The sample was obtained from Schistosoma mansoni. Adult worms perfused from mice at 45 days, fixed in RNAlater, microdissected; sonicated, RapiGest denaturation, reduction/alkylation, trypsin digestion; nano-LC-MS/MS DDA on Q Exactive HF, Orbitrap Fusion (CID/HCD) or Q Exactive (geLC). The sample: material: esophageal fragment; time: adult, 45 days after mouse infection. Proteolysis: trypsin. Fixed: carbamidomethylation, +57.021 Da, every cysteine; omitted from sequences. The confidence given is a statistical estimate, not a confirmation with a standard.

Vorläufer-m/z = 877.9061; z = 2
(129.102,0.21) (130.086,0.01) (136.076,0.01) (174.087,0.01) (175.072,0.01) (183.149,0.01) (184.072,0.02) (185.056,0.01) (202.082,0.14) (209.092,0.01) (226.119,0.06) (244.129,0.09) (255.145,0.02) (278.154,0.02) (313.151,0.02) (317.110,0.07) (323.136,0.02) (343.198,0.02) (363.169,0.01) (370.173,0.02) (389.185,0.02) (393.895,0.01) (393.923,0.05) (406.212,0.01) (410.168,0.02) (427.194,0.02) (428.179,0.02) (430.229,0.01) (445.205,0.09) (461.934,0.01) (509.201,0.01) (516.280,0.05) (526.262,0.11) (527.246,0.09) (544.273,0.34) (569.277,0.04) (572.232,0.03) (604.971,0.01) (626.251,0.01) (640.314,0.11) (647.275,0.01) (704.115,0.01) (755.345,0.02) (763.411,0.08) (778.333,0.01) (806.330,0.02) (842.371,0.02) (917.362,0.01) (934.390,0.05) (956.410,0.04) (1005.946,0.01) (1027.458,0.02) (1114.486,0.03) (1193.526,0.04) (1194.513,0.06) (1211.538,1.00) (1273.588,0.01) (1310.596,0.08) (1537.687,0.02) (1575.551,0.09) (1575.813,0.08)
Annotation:
y2 +MK	278.154
y3 +Q	406.212
y4 +Y	569.277
y5 +A	640.314
y6 +D	755.345
y7 +S	842.371
y8 +N	956.410
y9 +A	1027.458
y10 +S	1114.486
y11 +P	1211.538
y12 +V	1310.596
b2 +NS	202.082
b3 +D	317.110
b4 +K	445.205
b5 +V	544.273
y1-H2O	129.102
y1-NH3	130.086
y3-NH3	389.185
y11-H2O	1193.526
y11-NH3	1194.513
b2-H2O	184.072
b2-NH3	185.056
b4-H2O	427.194
b4-NH3	428.179
b5-H2O	526.262
b5-NH3	527.246
a2	174.087
a5	516.280
int DK	244.129
int DKV	343.198
int AYQ	363.169
int PSAN	370.173
int SDKV	430.229
int PSANSD	572.232
imm(Y)	136.076
Matches:
- NSDKVPSANSDAYQMK | 99%
Modified residues: none
Theoretical neutral mass: 1753.7941 Da
Precursor error: +2.0 ppm
Backbone bonds with an ion: 13 of 15
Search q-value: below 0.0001
Precursor neutral mass: 1753.798 Da
Order not fixed by the main ion series: N1-S2, M15-K16